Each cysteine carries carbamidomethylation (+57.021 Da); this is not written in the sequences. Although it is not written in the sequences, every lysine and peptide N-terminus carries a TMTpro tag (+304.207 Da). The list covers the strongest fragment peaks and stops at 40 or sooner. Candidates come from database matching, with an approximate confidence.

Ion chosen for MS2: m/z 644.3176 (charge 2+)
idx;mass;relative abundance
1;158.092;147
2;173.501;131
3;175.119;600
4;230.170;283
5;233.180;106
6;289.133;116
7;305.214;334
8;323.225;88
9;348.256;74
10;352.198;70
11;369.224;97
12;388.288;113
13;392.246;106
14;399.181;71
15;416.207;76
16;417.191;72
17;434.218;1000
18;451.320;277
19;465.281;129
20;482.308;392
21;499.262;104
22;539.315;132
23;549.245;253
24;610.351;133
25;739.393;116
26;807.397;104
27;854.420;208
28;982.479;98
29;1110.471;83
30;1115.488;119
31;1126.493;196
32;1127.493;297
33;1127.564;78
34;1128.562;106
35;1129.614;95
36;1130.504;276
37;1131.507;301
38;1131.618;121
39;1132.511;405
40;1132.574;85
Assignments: 158.092 y1-NH3 | 175.119 y1 | 289.133 y2-NH3 | 305.214 whole tag | 392.246 b1 | 416.207 y3-H2O | 417.191 y3-NH3 | 434.218 y3 | 539.315 b2 | 549.245 y4 | 610.351 b3 | 739.393 b4 | 854.420 b5 | 982.479 b6
Possible peptides:
* SFAEDQMR - confident, 99%
Calculated mass: 1286.6250 Da | Mass error: -3.4 ppm | Matched intensity: 45% | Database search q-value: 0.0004 | Order not fixed by the main ion series: none

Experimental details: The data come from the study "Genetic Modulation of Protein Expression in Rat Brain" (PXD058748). Species sampled: Rattus norvegicus. Conditions of this sample: material: whole brain. Digestion was done with trypsin. Spectra were acquired by HCD fragmentation; the instrument was Orbitrap Fusion.